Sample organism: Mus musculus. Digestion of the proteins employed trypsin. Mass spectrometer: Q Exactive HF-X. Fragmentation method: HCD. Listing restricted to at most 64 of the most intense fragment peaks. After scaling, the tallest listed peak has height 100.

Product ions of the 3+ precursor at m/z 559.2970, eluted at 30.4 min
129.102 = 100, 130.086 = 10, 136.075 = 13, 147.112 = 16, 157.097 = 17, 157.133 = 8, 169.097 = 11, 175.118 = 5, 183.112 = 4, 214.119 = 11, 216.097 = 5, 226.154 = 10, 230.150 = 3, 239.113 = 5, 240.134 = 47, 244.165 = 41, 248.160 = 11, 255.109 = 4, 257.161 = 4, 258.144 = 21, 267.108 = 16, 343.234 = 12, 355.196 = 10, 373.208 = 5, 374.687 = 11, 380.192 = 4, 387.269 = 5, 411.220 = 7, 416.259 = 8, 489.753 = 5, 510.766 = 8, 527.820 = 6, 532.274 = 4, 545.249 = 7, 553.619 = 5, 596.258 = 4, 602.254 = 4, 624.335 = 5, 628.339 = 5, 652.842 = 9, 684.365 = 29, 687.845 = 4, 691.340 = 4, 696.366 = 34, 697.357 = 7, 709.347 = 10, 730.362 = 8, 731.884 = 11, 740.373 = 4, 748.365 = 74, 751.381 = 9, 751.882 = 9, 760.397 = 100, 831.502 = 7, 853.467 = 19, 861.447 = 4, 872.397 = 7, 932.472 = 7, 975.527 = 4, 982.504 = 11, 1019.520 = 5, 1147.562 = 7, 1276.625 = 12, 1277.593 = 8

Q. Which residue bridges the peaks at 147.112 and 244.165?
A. The spacing comes out at 97.053. That corresponds to proline (P), residue mass 97.053.

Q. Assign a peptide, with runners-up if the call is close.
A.
1. GVGASGSFRLAKGDEPK - high

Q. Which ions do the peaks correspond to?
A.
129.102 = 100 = a2+, 130.086 = 10 = y1-NH3+, 136.075 = 13 = n/a, 147.112 = 16 = y1+, 157.097 = 17 = b2+, 157.133 = 8 = n/a, 169.097 = 11 = n/a, 175.118 = 5 = n/a, 183.112 = 4 = n/a, 214.119 = 11 = b3+, 216.097 = 5 = internal-GAS, 226.154 = 10 = y2-H2O+, 230.150 = 3 = n/a, 239.113 = 5 = n/a, 240.134 = 47 = n/a, 244.165 = 41 = y2+, 248.160 = 11 = n/a, 255.109 = 4 = n/a, 257.161 = 4 = internal-AKG, 258.144 = 21 = n/a, 267.108 = 16 = n/a, 343.234 = 12 = n/a, 355.196 = 10 = y3-H2O+, 373.208 = 5 = y3+, 374.687 = 11 = n/a, 380.192 = 4 = n/a, 387.269 = 5 = n/a, 411.220 = 7 = n/a, 416.259 = 8 = n/a, 489.753 = 5 = n/a, 510.766 = 8 = n/a, 527.820 = 6 = n/a, 532.274 = 4 = n/a, 545.249 = 7 = y5+, 553.619 = 5 = p-NH3+++, 596.258 = 4 = n/a, 602.254 = 4 = n/a, 624.335 = 5 = y11++, 628.339 = 5 = n/a, 652.842 = 9 = y12++, 684.365 = 29 = n/a, 687.845 = 4 = y13-NH3++, 691.340 = 4 = n/a, 696.366 = 34 = y13++, 697.357 = 7 = n/a, 709.347 = 10 = n/a, 730.362 = 8 = n/a, 731.884 = 11 = y14++, 740.373 = 4 = n/a, 748.365 = 74 = n/a, 751.381 = 9 = y15-H2O++, 751.882 = 9 = y15-NH3++, 760.397 = 100 = y15++, 831.502 = 7 = n/a, 853.467 = 19 = n/a, 861.447 = 4 = n/a, 872.397 = 7 = n/a, 932.472 = 7 = n/a, 975.527 = 4 = n/a, 982.504 = 11 = n/a, 1019.520 = 5 = n/a, 1147.562 = 7 = n/a, 1276.625 = 12 = n/a, 1277.593 = 8 = n/a
Looks chimeric with: HEIESLYTK (2+), giving y2+ 248.160, b2+ 267.108, b3+ 380.192, y3+ 411.220, b6+ 709.347, y7+ 853.467, y8+ 982.504